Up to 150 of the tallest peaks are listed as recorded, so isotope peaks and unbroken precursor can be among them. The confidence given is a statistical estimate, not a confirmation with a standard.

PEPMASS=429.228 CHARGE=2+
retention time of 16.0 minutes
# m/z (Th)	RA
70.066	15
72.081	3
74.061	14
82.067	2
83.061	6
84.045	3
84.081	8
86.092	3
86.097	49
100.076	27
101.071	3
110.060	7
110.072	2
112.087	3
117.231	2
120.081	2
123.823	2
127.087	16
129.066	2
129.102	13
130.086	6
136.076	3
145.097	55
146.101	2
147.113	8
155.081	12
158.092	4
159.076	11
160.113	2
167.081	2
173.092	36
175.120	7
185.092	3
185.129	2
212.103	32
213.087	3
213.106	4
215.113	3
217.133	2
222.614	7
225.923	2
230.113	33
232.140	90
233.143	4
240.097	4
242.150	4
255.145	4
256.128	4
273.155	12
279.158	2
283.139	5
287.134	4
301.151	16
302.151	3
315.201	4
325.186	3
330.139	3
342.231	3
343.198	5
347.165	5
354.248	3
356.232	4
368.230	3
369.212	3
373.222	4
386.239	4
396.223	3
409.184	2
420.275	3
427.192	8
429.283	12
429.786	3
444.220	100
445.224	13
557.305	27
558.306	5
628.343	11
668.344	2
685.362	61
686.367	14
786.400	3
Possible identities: {"ATGALPDGR": "confident"}
PTMs: none | Calculated mass: 856.4403 Da | Intensity explained: 78% | Cleavages seen: 7 of 8 | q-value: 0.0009 | Source protein: Formate acetyltransferase (pflB, E6MHQ6) | Stretches of unproven order: A1-T2
Matched peaks: imm(P) 70.07; imm(T) 74.06; imm(L/I) 86.10; int. GA-CO 101.07; imm(R-NH3) 112.09; int. GA 129.07; a2 145.10; a2+i 146.10; b2-H2O 155.08; y1-NH3 158.09; int. TG 159.08; b2 173.09; y1 175.12; int. PD-CO 185.09; int. AL 185.13; b3-H2O 212.10; int. PD 213.09; b3-H2O+i 213.11; y2-NH3 215.11; y4²⁺ 222.61; b3 230.11; y2 232.14; y2+i 233.14; int. GAL 242.15; a4 273.16; y5²⁺ 279.16; b4-H2O 283.14; b4 301.15; y3-NH3 330.14; int. TGAL 343.20; y3 347.17; b5-H2O 396.22; y4-NH3 427.19; y4 444.22; y4+i 445.22; y5 557.31; y5+i 558.31; y6 628.34; y7 685.36; y7+i 686.37

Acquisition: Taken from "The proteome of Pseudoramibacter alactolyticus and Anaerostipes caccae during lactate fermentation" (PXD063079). Species listed for the study: Anaerostipes caccae and Pseudoramibacter alactolyticus. Sample conditions: material: cells; time: mid-exponential phase. Digestion: trypsin. Acquired on Q Exactive with HCD.